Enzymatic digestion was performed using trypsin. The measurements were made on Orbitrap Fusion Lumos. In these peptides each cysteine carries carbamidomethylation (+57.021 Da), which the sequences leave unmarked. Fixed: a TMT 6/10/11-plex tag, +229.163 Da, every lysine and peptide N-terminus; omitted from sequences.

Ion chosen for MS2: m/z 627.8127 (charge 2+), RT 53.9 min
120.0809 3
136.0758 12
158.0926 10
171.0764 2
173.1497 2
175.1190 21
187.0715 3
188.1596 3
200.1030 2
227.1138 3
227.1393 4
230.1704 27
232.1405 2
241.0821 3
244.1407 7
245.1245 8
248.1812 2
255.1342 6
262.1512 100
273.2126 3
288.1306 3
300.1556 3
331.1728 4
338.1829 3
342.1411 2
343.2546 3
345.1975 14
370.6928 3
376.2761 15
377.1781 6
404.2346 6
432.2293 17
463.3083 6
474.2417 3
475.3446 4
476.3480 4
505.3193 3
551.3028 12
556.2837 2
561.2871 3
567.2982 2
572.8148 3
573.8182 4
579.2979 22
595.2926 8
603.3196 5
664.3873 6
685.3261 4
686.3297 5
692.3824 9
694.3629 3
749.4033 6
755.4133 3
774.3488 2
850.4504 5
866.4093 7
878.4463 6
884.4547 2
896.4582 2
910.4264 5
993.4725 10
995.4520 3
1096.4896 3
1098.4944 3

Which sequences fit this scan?
DSFIGEN[+0.9840]SR, 99%

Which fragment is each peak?
120.0809 (imm F), 158.0926 (y1-17), 175.1190 (y1), 187.0715 (internal-GE), 230.1704 (whole tag), 244.1407 (y2-18), 245.1245 (y2-17), 262.1512 (y2), 300.1556 (internal-IGE), 345.1975 (b1), 377.1781 (y3), 404.2346 (a2), 432.2293 (b2), 551.3028 (a3), 561.2871 (b3-18), 579.2979 (b3), 664.3873 (a4), 692.3824 (b4), 749.4033 (b5), 850.4504 (a6), 878.4463 (b6), 910.4264 (y8), 993.4725 (b7)

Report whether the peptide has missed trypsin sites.
No site was missed.

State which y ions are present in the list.
y1, y2, y3 and y8.

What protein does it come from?
Kinesin-like protein KIF2A (Kif2a, P28740), residues 514 to 522; the same sequence is also encoded elsewhere (other genes: 1).